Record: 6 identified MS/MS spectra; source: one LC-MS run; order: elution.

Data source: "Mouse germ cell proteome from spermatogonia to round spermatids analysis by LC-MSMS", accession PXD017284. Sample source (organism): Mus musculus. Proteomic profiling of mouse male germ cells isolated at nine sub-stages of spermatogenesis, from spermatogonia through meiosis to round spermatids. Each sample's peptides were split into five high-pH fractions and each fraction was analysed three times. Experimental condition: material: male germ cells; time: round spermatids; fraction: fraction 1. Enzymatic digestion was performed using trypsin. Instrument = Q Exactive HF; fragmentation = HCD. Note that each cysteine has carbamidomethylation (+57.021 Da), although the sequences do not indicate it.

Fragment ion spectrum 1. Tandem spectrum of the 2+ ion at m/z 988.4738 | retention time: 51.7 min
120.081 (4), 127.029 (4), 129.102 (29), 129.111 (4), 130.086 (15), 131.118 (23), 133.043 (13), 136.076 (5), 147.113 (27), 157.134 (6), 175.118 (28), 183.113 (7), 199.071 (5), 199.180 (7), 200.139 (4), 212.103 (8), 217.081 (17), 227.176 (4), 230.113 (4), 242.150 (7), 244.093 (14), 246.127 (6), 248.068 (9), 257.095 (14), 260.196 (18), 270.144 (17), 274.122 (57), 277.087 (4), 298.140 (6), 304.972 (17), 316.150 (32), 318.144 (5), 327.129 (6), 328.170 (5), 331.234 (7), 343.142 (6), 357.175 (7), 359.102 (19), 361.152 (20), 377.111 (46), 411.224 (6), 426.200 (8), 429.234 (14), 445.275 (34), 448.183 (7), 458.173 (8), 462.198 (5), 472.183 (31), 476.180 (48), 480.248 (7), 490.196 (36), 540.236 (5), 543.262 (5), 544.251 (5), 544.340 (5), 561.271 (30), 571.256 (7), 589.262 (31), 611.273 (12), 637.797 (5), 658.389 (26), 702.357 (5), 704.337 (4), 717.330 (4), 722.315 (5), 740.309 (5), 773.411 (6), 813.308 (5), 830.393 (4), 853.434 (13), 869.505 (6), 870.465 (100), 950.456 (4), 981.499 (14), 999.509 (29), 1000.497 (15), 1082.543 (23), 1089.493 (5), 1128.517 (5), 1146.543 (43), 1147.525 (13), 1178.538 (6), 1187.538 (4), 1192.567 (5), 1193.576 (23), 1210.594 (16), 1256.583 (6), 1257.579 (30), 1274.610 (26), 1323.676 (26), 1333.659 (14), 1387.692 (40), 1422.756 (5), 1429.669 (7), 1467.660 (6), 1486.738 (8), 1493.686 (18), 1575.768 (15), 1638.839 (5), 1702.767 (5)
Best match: ICSEVLQM(+15.99)EPDNVNALK
Certainty: 0.99
Bond coverage: 15 of 16
Precursor neutral mass: 1974.933 Da
Ions assigned: y1-H2O at 129.10 | y1-NH3 at 130.09 | immonium C(cam) at 133.04 | y1 at 147.11 | int(SE-H2O) at 199.07 | int(SE) at 217.08 | int(LQ) at 242.15 | a2 at 246.13 | int(CS) at 248.07 | y2 at 260.20 | b2 at 274.12 | int(M(+15.99)E) at 277.09 | int(SEV-H2O) at 298.14 | int(SEV) at 316.15 | int(PDN) at 327.13 | y3 at 331.23 | b3-H2O at 343.14 | int(CSE-H2O) at 359.10 | b3 at 361.15 | int(CSE) at 377.11 | int(PDNV) at 426.20 | int(SEVL) at 429.23 | y4 at 445.28 | a4 at 462.20 | b4-H2O at 472.18 | int(CSEV) at 476.18 | b4 at 490.20 | int(PDNVN) at 540.24 | y5 at 544.34 | a5 at 561.27 | b5-H2O at 571.26 | b5 at 589.26 | int(PDNVNA) at 611.27 | y11^2 at 637.80 | y6 at 658.39 | b6 at 702.36 | y7 at 773.41 | b7 at 830.39 | y8-NH3 at 853.43 | y8 at 870.47 | y9-H2O at 981.50 | y9 at 999.51 | y10-CH4SO at 1082.54 | y10-H2O at 1128.52 | y10 at 1146.54 | y11-H2O at 1256.58 | y11-NH3 at 1257.58 | y11 at 1274.61 | y12 at 1387.69 | y13-CH4SO at 1422.76 | y13 at 1486.74 | y15-CH4SO at 1638.84

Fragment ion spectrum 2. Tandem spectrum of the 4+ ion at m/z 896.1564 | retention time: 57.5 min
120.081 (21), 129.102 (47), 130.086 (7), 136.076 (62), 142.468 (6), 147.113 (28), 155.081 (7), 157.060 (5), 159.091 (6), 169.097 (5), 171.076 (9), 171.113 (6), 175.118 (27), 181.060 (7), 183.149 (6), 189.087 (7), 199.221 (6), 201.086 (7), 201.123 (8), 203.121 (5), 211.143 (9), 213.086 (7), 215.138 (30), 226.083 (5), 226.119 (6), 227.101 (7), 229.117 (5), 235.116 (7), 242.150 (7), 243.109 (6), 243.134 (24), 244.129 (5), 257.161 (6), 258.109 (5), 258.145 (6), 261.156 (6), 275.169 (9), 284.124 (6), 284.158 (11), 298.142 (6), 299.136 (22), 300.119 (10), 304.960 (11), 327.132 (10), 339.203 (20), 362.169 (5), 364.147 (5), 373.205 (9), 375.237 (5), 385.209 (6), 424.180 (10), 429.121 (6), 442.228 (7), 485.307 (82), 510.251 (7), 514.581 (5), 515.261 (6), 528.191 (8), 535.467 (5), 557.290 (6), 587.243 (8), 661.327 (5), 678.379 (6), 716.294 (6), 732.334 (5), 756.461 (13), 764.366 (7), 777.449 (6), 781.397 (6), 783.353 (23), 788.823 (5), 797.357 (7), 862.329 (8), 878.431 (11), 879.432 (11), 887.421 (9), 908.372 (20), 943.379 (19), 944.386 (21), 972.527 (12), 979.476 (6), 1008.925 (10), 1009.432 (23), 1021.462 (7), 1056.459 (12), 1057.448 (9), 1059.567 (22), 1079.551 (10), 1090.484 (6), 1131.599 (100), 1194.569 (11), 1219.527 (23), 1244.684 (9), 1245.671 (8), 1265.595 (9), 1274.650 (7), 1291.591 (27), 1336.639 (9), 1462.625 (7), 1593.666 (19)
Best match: LENDLFGPHDCSHAPPDNYQNTSTDGTLPLQK
Certainty: 0.90
Bond coverage: 10 of 31
Precursor neutral mass: 3580.596 Da
Ions assigned: immonium F at 120.08 | y1-H2O at 129.10 | y1-NH3 at 130.09 | immonium Y at 136.08 | y1 at 147.11 | a2 at 215.14 | b2 at 243.13 | y2-H2O at 257.16 | y2-NH3 at 258.15 | y2 at 275.17 | int(PDN) at 327.13 | int(PLQ) at 339.20 | int(PPDN) at 424.18 | y4 at 485.31 | int(PPDNY) at 587.24 | y7 at 756.46 | b14-NH3^2 at 788.82 | b17-NH3^2 at 943.38 | y9 at 972.53 | b18^2 at 1008.93 | b18^2 M+1 at 1009.43 | y10 at 1059.57 | y12 at 1274.65 | b14 at 1593.67

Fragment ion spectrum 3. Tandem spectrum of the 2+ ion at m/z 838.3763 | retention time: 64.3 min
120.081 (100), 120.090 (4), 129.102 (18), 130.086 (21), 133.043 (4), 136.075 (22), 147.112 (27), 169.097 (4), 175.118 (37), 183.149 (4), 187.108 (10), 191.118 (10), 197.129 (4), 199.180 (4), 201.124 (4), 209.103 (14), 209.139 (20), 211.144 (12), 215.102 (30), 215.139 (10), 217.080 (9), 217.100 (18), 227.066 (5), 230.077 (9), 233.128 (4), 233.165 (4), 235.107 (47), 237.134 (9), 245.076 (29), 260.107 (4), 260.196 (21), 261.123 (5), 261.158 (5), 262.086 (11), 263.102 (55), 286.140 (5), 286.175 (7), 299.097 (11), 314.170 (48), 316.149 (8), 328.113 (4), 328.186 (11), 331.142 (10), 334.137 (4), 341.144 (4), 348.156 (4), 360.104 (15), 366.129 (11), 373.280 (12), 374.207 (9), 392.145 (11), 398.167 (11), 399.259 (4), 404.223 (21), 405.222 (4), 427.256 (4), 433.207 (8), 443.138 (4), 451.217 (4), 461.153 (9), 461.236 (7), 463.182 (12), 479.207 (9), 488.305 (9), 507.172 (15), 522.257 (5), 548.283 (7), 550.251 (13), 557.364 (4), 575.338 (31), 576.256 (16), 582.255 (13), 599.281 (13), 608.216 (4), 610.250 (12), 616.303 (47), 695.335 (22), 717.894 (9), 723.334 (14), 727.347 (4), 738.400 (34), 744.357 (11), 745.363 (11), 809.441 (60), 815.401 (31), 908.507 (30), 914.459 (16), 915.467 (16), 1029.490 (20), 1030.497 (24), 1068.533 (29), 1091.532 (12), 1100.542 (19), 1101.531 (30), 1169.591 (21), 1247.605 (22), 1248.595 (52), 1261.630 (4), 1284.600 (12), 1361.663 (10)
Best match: FDEDTCVAYSDLIK
Certainty: 0.99
Bond coverage: 12 of 13
Precursor neutral mass: 1674.738 Da
Ions assigned: immonium F at 120.08 | y1-H2O at 129.10 | y1-NH3 at 130.09 | immonium C(cam) at 133.04 | immonium Y at 136.08 | y1 at 147.11 | a2 at 235.11 | y2 at 260.20 | b2 at 263.10 | int(SDL) at 316.15 | int(CVA) at 331.14 | int(DED) at 360.10 | int(YSD) at 366.13 | y3 at 373.28 | b3 at 392.15 | y7^2 at 405.22 | int(DEDT) at 461.15 | y4 at 488.31 | b4 at 507.17 | y5 at 575.34 | b5 at 608.22 | y6 at 738.40 | y7 at 809.44 | y8 at 908.51 | y9 at 1068.53 | y10 at 1169.59 | y11 at 1284.60

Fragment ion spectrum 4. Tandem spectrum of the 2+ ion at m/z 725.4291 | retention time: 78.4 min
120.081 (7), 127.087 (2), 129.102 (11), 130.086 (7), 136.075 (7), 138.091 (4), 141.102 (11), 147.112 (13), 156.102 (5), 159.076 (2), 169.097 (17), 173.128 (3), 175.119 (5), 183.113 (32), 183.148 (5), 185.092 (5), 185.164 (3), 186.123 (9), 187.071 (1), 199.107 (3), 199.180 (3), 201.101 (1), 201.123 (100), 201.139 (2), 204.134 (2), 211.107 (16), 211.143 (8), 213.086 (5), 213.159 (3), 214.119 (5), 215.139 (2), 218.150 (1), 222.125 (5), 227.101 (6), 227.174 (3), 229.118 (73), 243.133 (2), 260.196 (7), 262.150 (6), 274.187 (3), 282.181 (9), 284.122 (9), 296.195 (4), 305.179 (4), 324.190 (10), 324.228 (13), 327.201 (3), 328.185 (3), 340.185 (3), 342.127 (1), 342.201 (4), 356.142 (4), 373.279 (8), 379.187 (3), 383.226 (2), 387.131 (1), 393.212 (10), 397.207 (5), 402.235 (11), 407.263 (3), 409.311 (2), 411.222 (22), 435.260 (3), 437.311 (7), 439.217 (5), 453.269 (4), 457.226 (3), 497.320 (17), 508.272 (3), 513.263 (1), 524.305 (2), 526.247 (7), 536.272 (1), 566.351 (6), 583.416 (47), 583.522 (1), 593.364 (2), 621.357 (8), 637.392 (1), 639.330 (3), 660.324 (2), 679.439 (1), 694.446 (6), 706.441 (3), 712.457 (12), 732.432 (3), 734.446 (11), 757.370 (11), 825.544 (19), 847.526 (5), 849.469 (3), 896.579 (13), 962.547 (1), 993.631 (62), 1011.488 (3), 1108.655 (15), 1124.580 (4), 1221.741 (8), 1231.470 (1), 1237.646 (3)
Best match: EVLDPALEPILLK
Certainty: 0.99
Bond coverage: 10 of 12
Precursor neutral mass: 1448.844 Da
Ions assigned: y1-H2O at 129.10 | y1-NH3 at 130.09 | int(PA-CO) at 141.10 | y1 at 147.11 | int(PA) at 169.10 | int(PI-CO) at 183.15 | int(DP-CO) at 185.09 | int(VL-CO) at 185.16 | int(EP-CO) at 199.11 | int(IL-CO) at 199.18 | a2 at 201.12 | b2-H2O at 211.11 | int(PI) at 211.14 | int(DP) at 213.09 | int(VL) at 213.16 | int(LE-CO) at 215.14 | int(EP) at 227.10 | int(IL) at 227.17 | b2 at 229.12 | int(LE) at 243.13 | y2 at 260.20 | int(PAL) at 282.18 | int(DPA) at 284.12 | b3-H2O at 324.19 | int(PIL) at 324.23 | int(VLD) at 328.19 | int(LEP) at 340.19 | b3 at 342.20 | y3 at 373.28 | int(LDPA) at 397.21 | int(PALE) at 411.22 | int(PILL) at 437.31 | b4-H2O at 439.22 | int(LEPI) at 453.27 | b4 at 457.23 | y9^2 at 497.32 | int(PALEP) at 508.27 | b5-H2O at 536.27 | y5 at 583.42 | int(PALEPI) at 621.36 | y6-H2O at 694.45 | y6 at 712.46 | y7 at 825.54 | y8 at 896.58 | y9 at 993.63 | y10 at 1108.66 | y11 at 1221.74

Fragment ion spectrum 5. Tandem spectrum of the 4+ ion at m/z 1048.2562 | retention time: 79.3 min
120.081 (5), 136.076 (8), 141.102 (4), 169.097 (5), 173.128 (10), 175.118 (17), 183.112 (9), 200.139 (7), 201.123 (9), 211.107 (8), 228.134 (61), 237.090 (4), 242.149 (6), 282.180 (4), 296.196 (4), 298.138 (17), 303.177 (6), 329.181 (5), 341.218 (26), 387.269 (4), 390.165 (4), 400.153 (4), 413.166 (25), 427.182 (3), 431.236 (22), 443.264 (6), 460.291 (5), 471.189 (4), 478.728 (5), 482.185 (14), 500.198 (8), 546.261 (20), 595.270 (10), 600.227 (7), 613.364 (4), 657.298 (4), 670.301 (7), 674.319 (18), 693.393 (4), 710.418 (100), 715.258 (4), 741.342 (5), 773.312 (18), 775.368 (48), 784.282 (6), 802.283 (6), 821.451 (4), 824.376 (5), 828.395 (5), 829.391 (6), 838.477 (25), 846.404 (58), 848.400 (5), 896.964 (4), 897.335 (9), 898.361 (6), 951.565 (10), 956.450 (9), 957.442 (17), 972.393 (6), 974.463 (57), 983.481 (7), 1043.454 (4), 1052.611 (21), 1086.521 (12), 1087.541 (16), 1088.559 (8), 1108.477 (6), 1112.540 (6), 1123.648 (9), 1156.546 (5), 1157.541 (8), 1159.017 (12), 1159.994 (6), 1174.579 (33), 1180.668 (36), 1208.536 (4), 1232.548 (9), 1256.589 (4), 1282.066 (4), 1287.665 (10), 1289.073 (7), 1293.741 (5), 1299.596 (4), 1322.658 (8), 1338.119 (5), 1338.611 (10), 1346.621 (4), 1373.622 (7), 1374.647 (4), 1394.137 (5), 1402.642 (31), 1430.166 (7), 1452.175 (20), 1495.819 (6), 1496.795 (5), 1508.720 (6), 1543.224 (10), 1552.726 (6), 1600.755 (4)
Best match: LNLFTTDEEEEHAALSRPEELSYEVISIQATQDQQR
Certainty: 0.90
Bond coverage: 17 of 35
Precursor neutral mass: 4188.996 Da
Ions assigned: immonium F at 120.08 | immonium Y at 136.08 | int(LS-CO) at 173.13 | y1 at 175.12 | int(LS-H2O) at 183.11 | a2 at 200.14 | int(LS) at 201.12 | b2-NH3 at 211.11 | b2 at 228.13 | int(IQ) at 242.15 | y2 at 303.18 | int(SIQ) at 329.18 | b3 at 341.22 | y3 at 431.24 | y8-H2O^2 at 478.73 | y4 at 546.26 | y5-NH3 at 657.30 | y5 at 674.32 | y6 at 775.37 | y7-H2O at 828.40 | y7 at 846.40 | b15-H2O^2 at 848.40 | y8-H2O at 956.45 | y8-NH3 at 957.44 | y8 at 974.46 | y9 at 1087.54 | b20^2 at 1156.55 | y10-NH3 at 1157.54 | y10 at 1174.58 | b22^2 at 1256.59 | y11 at 1287.67 | y23-NH3^2 at 1322.66 | b23^2 at 1338.12 | b23^2 M+1 at 1338.61 | b24-NH3^2 at 1394.14 | b24^2 at 1402.64 | b25^2 at 1452.18 | b26^2 at 1508.72 | b27-H2O^2 at 1543.22

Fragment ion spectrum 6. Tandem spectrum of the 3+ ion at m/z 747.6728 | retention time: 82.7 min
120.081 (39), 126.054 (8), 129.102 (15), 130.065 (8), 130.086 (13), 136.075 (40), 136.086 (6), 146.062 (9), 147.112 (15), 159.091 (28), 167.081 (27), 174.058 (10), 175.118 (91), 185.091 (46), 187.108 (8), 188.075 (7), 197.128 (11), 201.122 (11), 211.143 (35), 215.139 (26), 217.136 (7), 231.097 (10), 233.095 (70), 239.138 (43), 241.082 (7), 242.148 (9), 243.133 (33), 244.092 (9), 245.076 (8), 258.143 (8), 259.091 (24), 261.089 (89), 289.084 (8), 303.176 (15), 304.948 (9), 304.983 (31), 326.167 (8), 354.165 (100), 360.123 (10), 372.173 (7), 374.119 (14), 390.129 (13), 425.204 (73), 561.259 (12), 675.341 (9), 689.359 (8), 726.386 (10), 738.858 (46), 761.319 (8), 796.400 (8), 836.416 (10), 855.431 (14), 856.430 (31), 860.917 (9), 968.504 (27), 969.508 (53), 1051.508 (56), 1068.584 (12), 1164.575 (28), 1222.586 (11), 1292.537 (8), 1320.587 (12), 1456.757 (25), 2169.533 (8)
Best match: EMMEEIENAINTFKEEQR
Certainty: 0.99
Bond coverage: 11 of 17
Precursor neutral mass: 2239.997 Da
Ions assigned: immonium F at 120.08 | y1 at 175.12 | a2 at 233.10 | b2 at 261.09 | y2 at 303.18 | int(EEI-H2O) at 354.17 | int(EEI) at 372.17 | b3-H2O at 374.12 | int(MEE) at 390.13 | y4 at 561.26 | y11^2 at 675.34 | y5 at 689.36 | y13^2 at 796.40 | y6 at 836.42 | y14^2 at 860.92 | y8 at 1051.51 | y9 at 1164.58